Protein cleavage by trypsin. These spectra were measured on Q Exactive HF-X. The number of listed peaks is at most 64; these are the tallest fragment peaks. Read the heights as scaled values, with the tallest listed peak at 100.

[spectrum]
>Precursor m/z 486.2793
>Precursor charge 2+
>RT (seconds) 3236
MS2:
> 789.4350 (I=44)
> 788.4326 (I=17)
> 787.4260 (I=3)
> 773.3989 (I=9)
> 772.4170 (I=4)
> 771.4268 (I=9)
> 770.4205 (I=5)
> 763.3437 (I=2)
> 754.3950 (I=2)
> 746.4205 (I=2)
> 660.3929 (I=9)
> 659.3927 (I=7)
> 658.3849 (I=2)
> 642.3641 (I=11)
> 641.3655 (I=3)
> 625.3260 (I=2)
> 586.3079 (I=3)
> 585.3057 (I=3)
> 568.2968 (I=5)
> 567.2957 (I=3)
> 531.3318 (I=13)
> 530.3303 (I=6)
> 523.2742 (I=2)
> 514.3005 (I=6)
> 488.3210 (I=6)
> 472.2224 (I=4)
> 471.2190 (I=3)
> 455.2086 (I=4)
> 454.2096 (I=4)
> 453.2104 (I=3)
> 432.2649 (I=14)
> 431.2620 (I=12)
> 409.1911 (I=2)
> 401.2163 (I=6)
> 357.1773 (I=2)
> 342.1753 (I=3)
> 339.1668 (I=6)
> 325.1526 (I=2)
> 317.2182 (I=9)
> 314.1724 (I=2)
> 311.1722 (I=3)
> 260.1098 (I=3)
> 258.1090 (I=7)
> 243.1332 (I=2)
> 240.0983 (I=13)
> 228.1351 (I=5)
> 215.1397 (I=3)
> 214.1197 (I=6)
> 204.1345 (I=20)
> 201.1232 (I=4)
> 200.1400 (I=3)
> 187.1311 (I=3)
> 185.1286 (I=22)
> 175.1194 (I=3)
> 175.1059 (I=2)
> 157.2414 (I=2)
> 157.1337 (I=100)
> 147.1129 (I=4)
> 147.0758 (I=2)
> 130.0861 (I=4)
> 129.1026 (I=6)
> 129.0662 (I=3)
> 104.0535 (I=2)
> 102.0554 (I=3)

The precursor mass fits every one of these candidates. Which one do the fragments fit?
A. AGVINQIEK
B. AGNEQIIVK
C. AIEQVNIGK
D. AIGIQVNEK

Select C (AIEQVNIGK). Count of matched b and y ions: 3 for A, 2 for B, 9 for C and 3 for D.

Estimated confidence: 99%
Peak labels: 147.1129 y1, 204.1345 y2, 317.2182 y3, 431.2620 y4, 530.3303 y5, 658.3849 y6, 787.4260 y7, 185.1286 b2, 314.1724 b3, 129.1026 y1-H2O, 130.0861 y1-NH3, 641.3655 y6-NH3, 157.1337 a2, 339.1668 EQV-H2O internal, 342.1753 QVN internal, 357.1773 EQV internal, 471.2190 EQVN internal, 102.0554 immonium E